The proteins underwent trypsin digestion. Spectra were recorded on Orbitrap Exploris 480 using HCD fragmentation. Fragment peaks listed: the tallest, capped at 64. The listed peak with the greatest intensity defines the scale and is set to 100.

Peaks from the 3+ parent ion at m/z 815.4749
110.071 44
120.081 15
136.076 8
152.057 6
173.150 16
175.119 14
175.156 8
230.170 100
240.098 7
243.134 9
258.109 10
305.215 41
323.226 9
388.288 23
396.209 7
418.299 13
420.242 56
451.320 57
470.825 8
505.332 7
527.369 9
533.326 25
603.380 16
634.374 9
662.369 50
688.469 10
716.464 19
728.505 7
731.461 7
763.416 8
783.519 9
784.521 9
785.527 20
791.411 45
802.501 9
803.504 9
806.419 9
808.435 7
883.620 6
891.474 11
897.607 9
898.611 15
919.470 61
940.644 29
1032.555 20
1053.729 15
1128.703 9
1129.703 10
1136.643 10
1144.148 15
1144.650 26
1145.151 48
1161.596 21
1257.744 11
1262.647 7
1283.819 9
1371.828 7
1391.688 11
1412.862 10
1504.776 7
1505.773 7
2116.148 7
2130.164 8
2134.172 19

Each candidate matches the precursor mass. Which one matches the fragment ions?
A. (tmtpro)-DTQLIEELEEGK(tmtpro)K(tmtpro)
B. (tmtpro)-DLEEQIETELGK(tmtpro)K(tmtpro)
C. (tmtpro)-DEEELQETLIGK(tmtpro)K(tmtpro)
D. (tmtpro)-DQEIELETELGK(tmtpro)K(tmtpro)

(B)

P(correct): 0.99
Ions assigned:
451.320,y1+
883.620,y2+
940.644,y3+
470.825,y3++
1053.729,y4+
527.369,y4++
1283.819,y6+
1412.862,y7+
420.242,b1+
533.326,b2+
662.369,b3+
791.411,b4+
919.470,b5+
1032.555,b6+
1161.596,b7+
1262.647,b8+
1391.688,b9+
1504.776,b10+
505.332,a2+
634.374,a3+
763.416,a4+
891.474,a5+
240.098,internal EQ-H2O
243.134,internal LE
258.109,internal EQ
305.215,tag ion
1505.773,b10+ isotope